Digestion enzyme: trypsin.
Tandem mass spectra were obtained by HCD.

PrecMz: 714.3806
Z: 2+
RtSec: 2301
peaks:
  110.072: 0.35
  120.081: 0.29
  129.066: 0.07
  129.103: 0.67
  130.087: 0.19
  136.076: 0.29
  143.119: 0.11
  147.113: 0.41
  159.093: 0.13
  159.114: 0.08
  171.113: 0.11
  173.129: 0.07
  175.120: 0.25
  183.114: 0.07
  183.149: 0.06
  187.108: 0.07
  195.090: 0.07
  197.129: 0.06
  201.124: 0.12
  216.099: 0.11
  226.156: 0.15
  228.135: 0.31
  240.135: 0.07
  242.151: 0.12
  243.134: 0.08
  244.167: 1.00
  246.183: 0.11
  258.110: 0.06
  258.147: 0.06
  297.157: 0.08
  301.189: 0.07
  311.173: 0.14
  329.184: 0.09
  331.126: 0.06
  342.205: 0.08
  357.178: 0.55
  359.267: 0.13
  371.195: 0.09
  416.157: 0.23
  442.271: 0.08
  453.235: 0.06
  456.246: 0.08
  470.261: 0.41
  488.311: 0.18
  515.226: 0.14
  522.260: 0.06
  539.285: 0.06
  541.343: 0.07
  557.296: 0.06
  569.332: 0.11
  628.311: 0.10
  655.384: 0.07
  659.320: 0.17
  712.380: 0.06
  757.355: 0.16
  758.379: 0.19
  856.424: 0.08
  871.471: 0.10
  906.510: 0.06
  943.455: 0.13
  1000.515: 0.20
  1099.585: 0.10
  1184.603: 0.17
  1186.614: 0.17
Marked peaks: {"147.113": "y1", "244.167": "y2", "522.260": "y4", "659.320": "y5", "871.471": "y7", "1000.515": "y8", "1099.585": "y9", "1186.614": "y10", "129.066": "b2", "242.151": "b3", "329.184": "b4", "557.296": "b6", "906.510": "b9", "1184.603": "b11", "129.103": "y1-H2O", "130.087": "y1-NH3", "226.156": "y2-H2O", "311.173": "b4-H2O", "539.285": "b6-H2O", "301.189": "a4", "240.135": "internal GLS-H2O", "258.147": "internal GLS", "342.205": "internal VEI", "416.157": "internal HYD", "515.226": "internal VHYD", "110.072": "imm(H)", "136.076": "imm(Y)"}
Top candidate: AGLSVEIVHYDPK, probability 99%
Modified residues: none | Calculated mass: 1426.7456 Da | Error: +0.7 ppm | Explained intensity: 52% | Cleavages seen: 9 of 12 | Observed mass: 1426.747 Da | Termini: one end was not made by the enzyme | Order not shown by the fragments: A1-G2, I7-V8, Y10-D11